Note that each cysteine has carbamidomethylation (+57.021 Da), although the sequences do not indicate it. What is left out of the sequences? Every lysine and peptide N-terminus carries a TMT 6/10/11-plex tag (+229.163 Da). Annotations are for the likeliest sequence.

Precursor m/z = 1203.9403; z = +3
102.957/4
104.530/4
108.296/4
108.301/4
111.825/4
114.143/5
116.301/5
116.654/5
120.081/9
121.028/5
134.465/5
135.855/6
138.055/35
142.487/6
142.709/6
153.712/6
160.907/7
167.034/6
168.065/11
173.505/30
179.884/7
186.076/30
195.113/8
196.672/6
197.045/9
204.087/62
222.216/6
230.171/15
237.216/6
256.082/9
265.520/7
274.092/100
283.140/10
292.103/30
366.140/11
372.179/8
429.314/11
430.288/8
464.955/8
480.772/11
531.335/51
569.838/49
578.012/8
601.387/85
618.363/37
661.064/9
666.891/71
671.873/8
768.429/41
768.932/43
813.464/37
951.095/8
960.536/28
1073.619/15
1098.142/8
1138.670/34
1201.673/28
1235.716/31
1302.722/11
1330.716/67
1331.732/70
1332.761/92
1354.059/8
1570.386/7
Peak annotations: [(601.387, "y3"), (1138.670, "y8"), (569.838, "y8^2"), (1235.716, "y9"), (618.363, "y9^2"), (1332.761, "y10"), (666.891, "y10^2"), (430.288, "b2"), (531.335, "b3"), (813.464, "b6"), (960.536, "b7"), (1073.619, "b8"), (1201.673, "b9"), (1330.716, "b10"), (1302.722, "a10"), (138.055, "HexNAc fragment oxonium"), (168.065, "HexNAc-2H2O oxonium"), (186.076, "HexNAc-H2O oxonium"), (204.087, "HexNAc oxonium"), (274.092, "NeuAc-H2O oxonium"), (292.103, "NeuAc oxonium"), (366.140, "HexHexNAc oxonium"), (1331.732, "Y0^2"), (195.113, "internal-PP"), (283.140, "internal-PGQ"), (120.081, "Imm-F"), (230.171, "cleaved tag")]
Peptide call: SLTPGQFLQEPPPPTLEPQK and O-linked sugar of composition HexNAc1Hex1NeuAc2 (+947.323 Da), position not fixed by the fragments
Est. probability: 0.90
Runners-up: n/a

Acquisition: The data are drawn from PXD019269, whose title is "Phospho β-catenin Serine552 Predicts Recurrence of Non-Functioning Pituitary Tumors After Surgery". The sample was prepared from Homo sapiens. SDS lysis of frozen tumour tissue, pooling per subgroup, trypsin digestion, TMT 4-plex labelling, basic pH RP fractionation into 12 fractions, TiO2 phosphopeptide enrichment; nanoLC-MS/MS on Orbitrap Fusion/Velos, HCD, data-dependent. Conditions of this sample: material: pituitary tumour tissue; clinical group: non-functioning pituitary tumour; extract: TiO2 phosphopeptide enrichment; tmt channels: non-invasive/non-recurrent (126), invasive (127, 129), recurrent (130); fraction: bRPLC fraction 6. Protease for the digest: trypsin. MS/MS fragmentation: HCD.